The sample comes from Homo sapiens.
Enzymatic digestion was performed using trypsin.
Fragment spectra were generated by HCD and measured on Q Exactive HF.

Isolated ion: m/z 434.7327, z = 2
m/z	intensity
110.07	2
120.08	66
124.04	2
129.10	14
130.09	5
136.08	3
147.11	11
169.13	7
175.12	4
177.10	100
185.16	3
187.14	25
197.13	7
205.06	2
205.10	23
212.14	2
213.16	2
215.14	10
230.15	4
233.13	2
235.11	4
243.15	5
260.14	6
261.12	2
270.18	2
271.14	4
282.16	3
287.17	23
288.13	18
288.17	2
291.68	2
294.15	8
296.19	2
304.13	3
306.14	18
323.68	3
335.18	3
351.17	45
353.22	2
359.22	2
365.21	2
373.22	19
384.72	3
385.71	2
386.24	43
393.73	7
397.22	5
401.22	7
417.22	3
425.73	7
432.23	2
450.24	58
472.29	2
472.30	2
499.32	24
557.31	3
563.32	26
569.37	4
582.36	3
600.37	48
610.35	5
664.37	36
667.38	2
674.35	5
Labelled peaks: {"147.11": "y1", "294.15": "y2", "351.17": "y3", "450.24": "y4", "563.32": "y5", "282.16": "y5^2", "664.37": "y6", "205.10": "b2", "306.14": "b3", "129.10": "y1-18", "130.09": "y1-17", "230.15": "y2-64", "287.17": "y3-64", "386.24": "y4-64", "432.23": "y4-18", "499.32": "y5-64", "600.37": "y6-64", "323.68": "y6-18^2", "397.22": "y7-18^2", "288.13": "b3-18", "401.22": "b4-18", "557.31": "b6-18", "177.10": "a2", "425.73": "parent-18^2", "185.16": "internal LV-28", "187.14": "internal TL-28", "197.13": "internal TL-18", "205.06": "internal GM(ox)", "213.16": "internal LV", "215.14": "internal TL", "270.18": "internal LVG", "304.13": "internal VGM(ox)", "417.22": "internal LVGM(ox)", "120.08": "imm. F"}
Candidate peptides:
- GFTLVGM(ox)K: 99%
Modifications: oxidation on M7; Molecular formula: C39H65N9O11S; Precursor mass error: -1.8 ppm; Explained intensity: 85%; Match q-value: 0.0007; Source protein: Nucleoside diphosphate kinase, mitochondrial (NME4, O00746); Location: 65-72; Observed mass: 867.451 Da